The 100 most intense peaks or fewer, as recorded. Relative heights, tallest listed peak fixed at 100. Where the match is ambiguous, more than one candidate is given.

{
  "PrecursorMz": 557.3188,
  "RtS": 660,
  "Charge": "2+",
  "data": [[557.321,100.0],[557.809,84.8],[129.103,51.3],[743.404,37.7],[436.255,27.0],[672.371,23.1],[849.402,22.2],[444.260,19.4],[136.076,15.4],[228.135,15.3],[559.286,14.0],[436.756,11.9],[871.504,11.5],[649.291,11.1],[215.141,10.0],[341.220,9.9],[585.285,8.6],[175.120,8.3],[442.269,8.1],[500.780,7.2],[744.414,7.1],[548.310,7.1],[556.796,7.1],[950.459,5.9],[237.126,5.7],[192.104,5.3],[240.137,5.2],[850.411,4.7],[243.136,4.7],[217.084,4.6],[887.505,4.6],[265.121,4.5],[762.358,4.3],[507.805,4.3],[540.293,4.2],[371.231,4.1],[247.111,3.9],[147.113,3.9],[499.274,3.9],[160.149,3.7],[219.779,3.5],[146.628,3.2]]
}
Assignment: LEKALDTPAR, almost certain, 99%
Modified residues: none | Chemical formula: C48H84N14O16 | Precursor error: +3.7 ppm | Share of listed intensity explained: 50% | Backbone bonds with an ion: 7 of 9 | Precursor neutral mass: 1112.623 Da
Fragment matches: y1 (175.120), a2 (215.141), int. DT (217.084), b2 (243.136), b3 (371.231), y8^2+ (436.255), y8^2+ 13C (436.756), b4 (442.269), y4 (444.260), y9^2+ (500.780), parent-H2O^2+ (548.310), parent^2+ (557.321), y5 (559.286), y6 (672.371), y7 (743.404), y8 (871.504)

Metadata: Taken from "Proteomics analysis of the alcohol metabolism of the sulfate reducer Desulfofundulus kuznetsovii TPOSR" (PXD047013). This sample is of Desulfofundulus sp. TPOSR origin. The sample: strain: TPOSR (DSM 110707); genome: GCF_011393055.1; material: cells; treatment: lactate (20 mM) as electron donor; time: mid-exponential phase. Enzyme: trypsin. Mass spectrometer Orbitrap Exploris 480, fragmentation HCD.